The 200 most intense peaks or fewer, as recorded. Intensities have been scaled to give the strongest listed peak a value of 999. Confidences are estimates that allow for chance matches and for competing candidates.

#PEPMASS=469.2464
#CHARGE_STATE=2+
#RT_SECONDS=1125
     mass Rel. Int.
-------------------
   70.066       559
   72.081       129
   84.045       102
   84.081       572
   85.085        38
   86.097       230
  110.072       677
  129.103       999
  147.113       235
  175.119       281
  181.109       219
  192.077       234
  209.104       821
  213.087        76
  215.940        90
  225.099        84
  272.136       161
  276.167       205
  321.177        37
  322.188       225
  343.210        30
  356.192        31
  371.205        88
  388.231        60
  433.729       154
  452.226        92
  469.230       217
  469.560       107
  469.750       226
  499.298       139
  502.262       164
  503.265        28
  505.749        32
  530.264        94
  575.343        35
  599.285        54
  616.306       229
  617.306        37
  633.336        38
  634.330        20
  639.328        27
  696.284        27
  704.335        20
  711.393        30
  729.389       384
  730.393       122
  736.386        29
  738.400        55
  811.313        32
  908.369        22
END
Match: AHLNPETR
Confidence: confident
Formula: C39H64N14O13 | Precursor mass error: +0.6 ppm | Intensity explained: 53% | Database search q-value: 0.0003 | Source protein: Nucleolar and spindle-associated protein 1 (Nusap1, Q9ERH4) | Residues: 41-48
Annotation: 70.066: immonium P, 84.045: immonium E-H2O, 86.097: immonium L/I, 110.072: immonium H, 175.119: y1, 181.109: a2, 209.104: b2, 276.167: y2, 322.188: b3, 356.192: y6-H2O(2+), 433.729: y7(2+), 502.262: y4, 503.265: y4 13C, 599.285: y5-NH3, 616.306: y5, 617.306: y5 13C, 729.389: y6, 730.393: y6 13C

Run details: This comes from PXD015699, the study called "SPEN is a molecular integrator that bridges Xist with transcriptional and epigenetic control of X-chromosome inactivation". Sample source (organism): Mus musculus. Sample details: material: nuclear extract; extract: GFP-trap immunoprecipitate. Digested with trypsin. Instrument: Q Exactive HF-X, HCD.